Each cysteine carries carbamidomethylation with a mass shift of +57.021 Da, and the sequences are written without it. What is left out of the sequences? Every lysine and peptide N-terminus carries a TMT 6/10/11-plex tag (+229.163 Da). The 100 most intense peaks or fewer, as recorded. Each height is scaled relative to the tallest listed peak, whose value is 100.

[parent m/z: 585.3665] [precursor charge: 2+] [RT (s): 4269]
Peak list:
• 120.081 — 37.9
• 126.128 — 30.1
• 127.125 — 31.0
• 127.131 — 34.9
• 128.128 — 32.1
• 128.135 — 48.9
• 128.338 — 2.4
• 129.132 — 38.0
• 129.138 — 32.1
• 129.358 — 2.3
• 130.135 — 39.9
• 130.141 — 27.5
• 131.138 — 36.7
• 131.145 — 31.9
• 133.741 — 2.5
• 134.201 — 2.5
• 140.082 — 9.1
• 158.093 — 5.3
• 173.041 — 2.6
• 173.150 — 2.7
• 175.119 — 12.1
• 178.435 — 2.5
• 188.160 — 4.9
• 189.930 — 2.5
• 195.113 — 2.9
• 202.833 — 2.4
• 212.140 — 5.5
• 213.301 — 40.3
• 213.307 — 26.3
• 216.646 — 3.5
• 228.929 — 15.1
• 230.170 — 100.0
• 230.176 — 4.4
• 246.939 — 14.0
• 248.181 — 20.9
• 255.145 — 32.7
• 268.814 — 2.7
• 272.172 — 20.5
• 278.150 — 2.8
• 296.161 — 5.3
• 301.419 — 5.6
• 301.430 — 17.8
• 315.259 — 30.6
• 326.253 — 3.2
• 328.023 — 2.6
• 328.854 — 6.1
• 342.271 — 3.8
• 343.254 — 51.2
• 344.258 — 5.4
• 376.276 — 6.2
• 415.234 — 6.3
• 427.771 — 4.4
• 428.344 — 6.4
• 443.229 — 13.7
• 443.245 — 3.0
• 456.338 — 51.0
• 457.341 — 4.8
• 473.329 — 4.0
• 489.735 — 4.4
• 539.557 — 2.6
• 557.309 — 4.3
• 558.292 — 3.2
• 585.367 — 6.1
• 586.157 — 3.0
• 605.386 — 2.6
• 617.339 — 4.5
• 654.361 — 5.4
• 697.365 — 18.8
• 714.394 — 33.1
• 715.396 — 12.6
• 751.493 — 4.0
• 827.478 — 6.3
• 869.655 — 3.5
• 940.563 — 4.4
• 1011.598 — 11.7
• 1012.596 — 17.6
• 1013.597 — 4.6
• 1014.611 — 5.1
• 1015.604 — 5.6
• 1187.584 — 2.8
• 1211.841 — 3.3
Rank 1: LLPPTFPR
Probability correct: 98%
Modified residues: only the fixed ones
Molecular formula: C54[13C]4H93N12[15N]O12
Monoisotopic mass: 1168.7171 Da
Error: +1.1 ppm
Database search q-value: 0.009
From protein: N-alpha-acetyltransferase 35, NatC auxiliary subunit (Naa35, Q6PHQ8)
Residues: 308-315
Observed mass: 1168.718 Da
Residues the ladder does not order: P4-T5
Assignments:
120.081 → immonium F
126.128 → reporter ion
127.125 → reporter ion
127.131 → reporter ion
128.128 → reporter ion
128.135 → reporter ion
129.132 → reporter ion
129.138 → reporter ion
130.135 → reporter ion
130.141 → reporter ion
131.138 → reporter ion
131.145 → reporter ion
158.093 → y1-17
175.119 → y1
195.113 → internal PP
230.170 → whole tag
255.145 → y2-17
272.172 → y2
278.150 → internal PPT-18
296.161 → internal PPT
315.259 → a1
343.254 → b1
344.258 → b1 isotope
428.344 → a2
443.229 → internal PPTF
456.338 → b2
457.341 → b2 isotope
585.367 → parent^2+
617.339 → y5
697.365 → y6-17
714.394 → y6
715.396 → y6 isotope
751.493 → b5
827.478 → y7

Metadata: The analysed material came from Mus musculus. Cleaved with trypsin. Mass spectrometer: Q Exactive HF. Fragmentation method: HCD.